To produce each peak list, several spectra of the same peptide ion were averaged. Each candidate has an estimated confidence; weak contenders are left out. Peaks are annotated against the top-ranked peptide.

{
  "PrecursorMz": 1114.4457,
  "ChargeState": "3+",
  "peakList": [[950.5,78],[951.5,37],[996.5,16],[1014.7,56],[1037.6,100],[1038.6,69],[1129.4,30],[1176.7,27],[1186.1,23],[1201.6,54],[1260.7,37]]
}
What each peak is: y9 = 1037.6; y8 = 950.5; y9 iso1 = 1038.6; y8 iso1 = 951.5; b22(2+) = 1260.7; b10 = 1129.4
Top hit: SQNNAS(ph)GENFSQMNFYNQYSGANFEQER
Assignment confidence: speculative, 25%
Other contenders: S(ph)QNNASGENFSQMNFYNQYSGANFEQER - speculative, 20%; SQNNASGENFS(ph)QMNFYNQYSGANFEQER - speculative, 10%

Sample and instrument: Sample: Plasmodium falciparum. The experiment used CID for fragmentation. MS2 resolution: low (0.5 m/z tolerance).